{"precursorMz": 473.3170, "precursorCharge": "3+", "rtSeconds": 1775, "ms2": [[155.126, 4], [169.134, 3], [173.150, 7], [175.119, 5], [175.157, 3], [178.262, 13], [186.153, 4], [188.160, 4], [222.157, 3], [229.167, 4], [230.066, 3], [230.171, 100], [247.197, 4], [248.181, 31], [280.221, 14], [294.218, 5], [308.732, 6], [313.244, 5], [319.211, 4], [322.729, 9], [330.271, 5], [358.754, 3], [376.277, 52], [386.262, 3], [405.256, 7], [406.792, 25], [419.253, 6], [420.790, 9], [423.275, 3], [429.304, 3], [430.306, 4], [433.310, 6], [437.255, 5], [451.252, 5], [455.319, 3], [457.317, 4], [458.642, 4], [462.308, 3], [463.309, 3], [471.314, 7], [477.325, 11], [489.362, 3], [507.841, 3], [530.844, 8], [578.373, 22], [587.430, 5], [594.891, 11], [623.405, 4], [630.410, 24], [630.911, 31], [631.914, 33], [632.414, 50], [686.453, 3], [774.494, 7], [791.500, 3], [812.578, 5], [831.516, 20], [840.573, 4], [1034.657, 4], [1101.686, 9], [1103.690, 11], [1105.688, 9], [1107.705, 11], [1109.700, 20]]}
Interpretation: [TMT6plex]-K[TMT6plex]GPVTTK[TMT6plex]
Confidence in the match: very strong, 99%
Modified residues: a TMT 6/10/11-plex tag on the N-terminus, a TMT 6/10/11-plex tag on K1 and a TMT 6/10/11-plex tag on K7
Elemental formula: C56[13C]12H119N12[15N]3O16
Monoisotopic mass: 1416.9273 Da
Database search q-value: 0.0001
Taxon: Cricetulus griseus
Residues whose order the peaks leave open: P3-V4
Peak identities:
mz,ion
230.17,cleaved tag
294.22,b1++
322.73,b2++
376.28,y1
420.79,b4++
462.31,b5-H2O++
471.31,b5++
477.33,y2
578.37,y3
587.43,b1
774.49,y5
812.58,a4
831.52,y6
840.57,b4

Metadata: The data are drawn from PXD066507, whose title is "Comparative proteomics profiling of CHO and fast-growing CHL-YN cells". Sample organism: Cricetulus griseus. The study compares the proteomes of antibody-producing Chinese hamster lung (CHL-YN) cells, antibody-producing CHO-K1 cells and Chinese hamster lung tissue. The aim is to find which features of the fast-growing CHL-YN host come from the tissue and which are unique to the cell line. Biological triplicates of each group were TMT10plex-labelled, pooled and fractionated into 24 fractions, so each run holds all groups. Experimental condition: tmt channels: CHO-K1-IgG cells, CHL-YN-IgG cells, lung tissue (triplicates); fraction: 24. Proteins were cut into peptides with trypsin. Instrument: Orbitrap Fusion Lumos, HCD.